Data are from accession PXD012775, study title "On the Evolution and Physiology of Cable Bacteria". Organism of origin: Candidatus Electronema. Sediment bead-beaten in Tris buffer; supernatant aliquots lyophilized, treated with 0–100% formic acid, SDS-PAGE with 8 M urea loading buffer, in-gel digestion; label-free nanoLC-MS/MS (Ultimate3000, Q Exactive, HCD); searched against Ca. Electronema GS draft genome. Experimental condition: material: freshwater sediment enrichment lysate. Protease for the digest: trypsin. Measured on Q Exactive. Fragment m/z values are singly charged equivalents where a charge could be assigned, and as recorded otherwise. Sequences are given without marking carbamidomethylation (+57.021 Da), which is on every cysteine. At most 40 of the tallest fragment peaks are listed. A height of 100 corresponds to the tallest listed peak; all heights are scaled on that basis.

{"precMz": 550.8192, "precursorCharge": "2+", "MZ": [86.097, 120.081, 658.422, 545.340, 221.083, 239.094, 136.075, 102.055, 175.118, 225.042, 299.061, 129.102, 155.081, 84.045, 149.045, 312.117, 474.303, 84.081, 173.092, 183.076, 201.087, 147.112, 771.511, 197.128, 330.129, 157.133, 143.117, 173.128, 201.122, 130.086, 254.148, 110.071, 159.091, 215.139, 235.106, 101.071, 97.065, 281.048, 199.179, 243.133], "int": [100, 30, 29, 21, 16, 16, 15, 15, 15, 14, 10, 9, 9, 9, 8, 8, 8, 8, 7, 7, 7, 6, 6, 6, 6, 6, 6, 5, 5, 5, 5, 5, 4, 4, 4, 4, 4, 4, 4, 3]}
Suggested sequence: EAEILASLVR
How sure: 99%
Calculated mass: 1099.6237 Da; Bond coverage: 6 of 9; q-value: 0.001; Protein match: Methylene-tetrahydrofolate reductase C terminal (CDV28_12040, A0A521G0X2); Neutral mass: 1099.624 Da; Order taken from the database: E1-A2, S7-V9
Fragment annotation: 84.045: Imm-E-H2O | 86.097: Imm-L/I | 102.055: a1 | 173.092: a2 | 173.128: int SL-CO | 175.118: y1 | 183.076: b2-H2O | 201.087: b2 | 201.122: int SL | 215.139: int EI-CO | 243.133: int EI | 312.117: b3-H2O | 330.129: b3 | 474.303: y4 | 545.340: y5 | 658.422: y6 | 771.511: y7